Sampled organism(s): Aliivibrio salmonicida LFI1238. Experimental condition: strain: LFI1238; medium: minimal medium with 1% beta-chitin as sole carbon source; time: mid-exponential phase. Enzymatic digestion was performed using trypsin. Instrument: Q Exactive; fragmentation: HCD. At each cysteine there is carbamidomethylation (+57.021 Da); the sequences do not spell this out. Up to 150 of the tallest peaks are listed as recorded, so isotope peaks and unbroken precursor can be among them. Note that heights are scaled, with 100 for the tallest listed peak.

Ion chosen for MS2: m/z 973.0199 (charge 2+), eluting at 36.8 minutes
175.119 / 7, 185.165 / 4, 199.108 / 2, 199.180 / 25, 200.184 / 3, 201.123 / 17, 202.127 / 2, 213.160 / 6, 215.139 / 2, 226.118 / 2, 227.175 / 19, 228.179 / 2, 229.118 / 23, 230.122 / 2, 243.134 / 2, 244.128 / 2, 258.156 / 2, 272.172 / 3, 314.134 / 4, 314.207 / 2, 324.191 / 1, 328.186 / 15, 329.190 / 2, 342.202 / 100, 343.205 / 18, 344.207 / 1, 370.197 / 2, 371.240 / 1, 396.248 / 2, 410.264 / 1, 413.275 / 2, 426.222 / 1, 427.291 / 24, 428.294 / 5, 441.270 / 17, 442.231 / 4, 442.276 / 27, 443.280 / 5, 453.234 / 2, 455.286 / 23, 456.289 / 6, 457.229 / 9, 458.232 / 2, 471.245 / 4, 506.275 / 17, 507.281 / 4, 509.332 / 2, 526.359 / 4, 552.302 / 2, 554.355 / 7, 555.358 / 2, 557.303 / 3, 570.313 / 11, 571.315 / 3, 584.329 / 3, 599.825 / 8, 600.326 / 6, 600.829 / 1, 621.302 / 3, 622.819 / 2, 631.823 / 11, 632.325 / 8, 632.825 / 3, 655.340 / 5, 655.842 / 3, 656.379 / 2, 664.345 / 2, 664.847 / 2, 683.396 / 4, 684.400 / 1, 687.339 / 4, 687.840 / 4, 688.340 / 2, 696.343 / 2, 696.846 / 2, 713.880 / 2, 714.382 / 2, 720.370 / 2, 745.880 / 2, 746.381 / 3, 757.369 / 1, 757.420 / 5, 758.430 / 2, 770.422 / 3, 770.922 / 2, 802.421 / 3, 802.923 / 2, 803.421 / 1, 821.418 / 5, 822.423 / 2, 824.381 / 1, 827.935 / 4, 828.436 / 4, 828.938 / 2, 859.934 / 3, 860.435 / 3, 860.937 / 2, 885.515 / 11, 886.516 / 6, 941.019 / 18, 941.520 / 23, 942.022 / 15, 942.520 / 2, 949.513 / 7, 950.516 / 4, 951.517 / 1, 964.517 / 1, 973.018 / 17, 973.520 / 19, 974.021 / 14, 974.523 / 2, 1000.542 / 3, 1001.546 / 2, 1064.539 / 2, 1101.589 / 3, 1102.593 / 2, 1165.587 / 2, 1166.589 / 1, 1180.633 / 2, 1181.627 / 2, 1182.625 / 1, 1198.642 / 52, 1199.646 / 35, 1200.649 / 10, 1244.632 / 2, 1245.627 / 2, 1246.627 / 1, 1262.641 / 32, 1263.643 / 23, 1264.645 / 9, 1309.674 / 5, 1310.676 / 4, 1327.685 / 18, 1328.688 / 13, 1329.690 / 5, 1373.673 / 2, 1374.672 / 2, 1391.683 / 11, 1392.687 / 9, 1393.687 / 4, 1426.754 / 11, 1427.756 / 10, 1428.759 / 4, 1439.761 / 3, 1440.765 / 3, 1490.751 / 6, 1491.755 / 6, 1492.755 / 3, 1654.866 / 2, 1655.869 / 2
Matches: {"LIDIVEPTDKTVDALM[+15.9949]R": "99%"}
Formula: C84H145N21O29S
Monoisotopic mass: 1944.0238 Da
Share of listed intensity explained: 93%
Bond coverage: 13 of 16
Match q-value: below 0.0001
Precursor neutral mass: 1944.025 Da
Peak identities: {"175.119": "y1+", "506.275": "y4+", "621.302": "y5+", "720.370": "y6+", "821.418": "y7+", "949.513": "y8+", "1064.539": "y9+", "1165.587": "y10+", "1262.641": "y11+", "631.823": "y11++", "1391.683": "y12+", "696.343": "y12++", "1490.751": "y13+", "745.880": "y13++", "802.421": "y14++", "859.934": "y15++", "227.175": "b2+", "342.202": "b3+", "455.286": "b4+", "554.355": "b5+", "683.396": "b6+", "1439.761": "b13+", "258.156": "y2-CH4SO+", "371.240": "y3-CH4SO+", "442.276": "y4-CH4SO+", "557.303": "y5-CH4SO+", "757.420": "y7-CH4SO+", "885.515": "y8-CH4SO+", "1000.542": "y9-CH4SO+", "1101.589": "y10-CH4SO+", "1198.642": "y11-CH4SO+", "1244.632": "y11-H2O+", "599.825": "y11-CH4SO++", "622.819": "y11-H2O++", "1327.685": "y12-CH4SO+", "1373.673": "y12-H2O+", "664.345": "y12-CH4SO++", "687.339": "y12-H2O++", "1426.754": "y13-CH4SO+", "713.880": "y13-CH4SO++", "770.422": "y14-CH4SO++", "1654.866": "y15-CH4SO+", "827.935": "y15-CH4SO++", "324.191": "b3-H2O+", "199.180": "a2+", "314.207": "a3+", "427.291": "a4+", "526.359": "a5+", "941.019": "precursor-CH4SO++", "973.018": "precursor++", "185.165": "int(IV-CO)", "199.108": "int(PT)", "201.123": "int(TV)", "213.160": "int(IV)", "229.118": "int(ID)", "244.128": "int(DK)", "314.134": "int(PTD)", "328.186": "int(DIV)", "441.270": "int(IDIV)", "442.231": "int(PTDK)", "457.229": "int(DIVE)", "200.184": "a2+ 13C", "202.127": "int(TV) 13C", "228.179": "b2+ 13C", "230.122": "int(ID) 13C", "329.190": "int(DIV) 13C", "343.205": "b3+ 13C", "344.207": "b3+ 13C2", "428.294": "a4+ 13C", "443.280": "y4-CH4SO+ 13C", "456.289": "b4+ 13C", "458.232": "int(DIVE) 13C", "507.281": "y4+ 13C", "555.358": "b5+ 13C", "600.326": "y11-CH4SO++ 13C", "600.829": "y11-CH4SO++ 13C2", "632.325": "y11++ 13C", "632.825": "y11++ 13C2", "664.847": "y12-CH4SO++ 13C", "684.400": "b6+ 13C", "687.840": "y12-H2O++ 13C", "688.340": "y12-H2O++ 13C2", "696.846": "y12++ 13C", "714.382": "y13-CH4SO++ 13C", "746.381": "y13++ 13C", "758.430": "y7-CH4SO+ 13C", "770.922": "y14-CH4SO++ 13C", "802.923": "y14++ 13C", "803.421": "y14++ 13C2", "822.423": "y7+ 13C", "828.436": "y15-CH4SO++ 13C", "828.938": "y15-CH4SO++ 13C2", "860.435": "y15++ 13C", "860.937": "y15++ 13C2", "886.516": "y8-CH4SO+ 13C", "941.520": "precursor-CH4SO++ 13C", "942.022": "precursor-CH4SO++ 13C2", "942.520": "precursor-CH4SO++ 13C3", "950.516": "y8+ 13C", "951.517": "y8+ 13C2", "973.520": "precursor++ 13C", "974.021": "precursor++ 13C2", "974.523": "precursor++ 13C3", "1001.546": "y9-CH4SO+ 13C", "1102.593": "y10-CH4SO+ 13C", "1166.589": "y10+ 13C", "1199.646": "y11-CH4SO+ 13C", "1200.649": "y11-CH4SO+ 13C2", "1245.627": "y11-H2O+ 13C", "1246.627": "y11-H2O+ 13C2", "1263.643": "y11+ 13C", "1264.645": "y11+ 13C2", "1328.688": "y12-CH4SO+ 13C", "1329.690": "y12-CH4SO+ 13C2", "1374.672": "y12-H2O+ 13C", "1392.687": "y12+ 13C", "1393.687": "y12+ 13C2", "1427.756": "y13-CH4SO+ 13C", "1428.759": "y13-CH4SO+ 13C2", "1440.765": "b13+ 13C", "1491.755": "y13+ 13C", "1492.755": "y13+ 13C2", "1655.869": "y15-CH4SO+ 13C"}